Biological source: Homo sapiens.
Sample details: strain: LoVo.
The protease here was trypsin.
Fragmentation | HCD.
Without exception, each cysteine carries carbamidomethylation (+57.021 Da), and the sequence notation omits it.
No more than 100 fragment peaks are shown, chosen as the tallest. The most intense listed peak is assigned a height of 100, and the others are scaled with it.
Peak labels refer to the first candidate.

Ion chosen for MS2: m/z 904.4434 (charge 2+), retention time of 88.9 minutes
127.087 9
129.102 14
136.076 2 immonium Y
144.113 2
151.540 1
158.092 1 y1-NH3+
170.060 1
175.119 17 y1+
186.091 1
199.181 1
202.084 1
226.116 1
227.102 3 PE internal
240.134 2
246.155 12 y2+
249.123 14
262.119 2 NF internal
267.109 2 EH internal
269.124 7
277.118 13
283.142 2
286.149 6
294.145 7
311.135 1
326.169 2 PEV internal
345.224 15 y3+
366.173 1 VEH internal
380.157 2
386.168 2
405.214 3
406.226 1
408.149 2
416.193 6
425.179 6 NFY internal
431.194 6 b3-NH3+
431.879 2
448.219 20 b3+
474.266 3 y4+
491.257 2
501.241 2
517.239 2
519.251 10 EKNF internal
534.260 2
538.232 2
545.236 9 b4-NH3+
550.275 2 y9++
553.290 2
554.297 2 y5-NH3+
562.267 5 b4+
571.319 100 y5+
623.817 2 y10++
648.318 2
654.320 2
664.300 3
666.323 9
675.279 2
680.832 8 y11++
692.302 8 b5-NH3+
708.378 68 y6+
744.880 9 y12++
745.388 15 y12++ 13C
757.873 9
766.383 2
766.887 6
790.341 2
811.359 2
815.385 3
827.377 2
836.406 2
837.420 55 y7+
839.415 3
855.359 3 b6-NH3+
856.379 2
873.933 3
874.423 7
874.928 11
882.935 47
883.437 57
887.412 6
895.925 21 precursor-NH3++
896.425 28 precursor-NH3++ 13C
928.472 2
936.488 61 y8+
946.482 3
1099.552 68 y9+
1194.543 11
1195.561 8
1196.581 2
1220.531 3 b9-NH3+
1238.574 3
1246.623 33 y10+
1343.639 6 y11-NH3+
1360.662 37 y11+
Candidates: {"(+43.01)-FEKNFYVEHPEVAR": "fairly confident, 85%", "FEK(+43.01)NFYVEHPEVAR": "doubtful, 15%"}
These differ only in where the modification sits.
Precursor mass error: +1.8 ppm | Bonds covered: 12 of 13 | From protein: Probable ATP-dependent RNA helicase DDX17 (DDX17, Q92841) | Organism: Homo sapiens | Residues the ladder does not order: F1-E2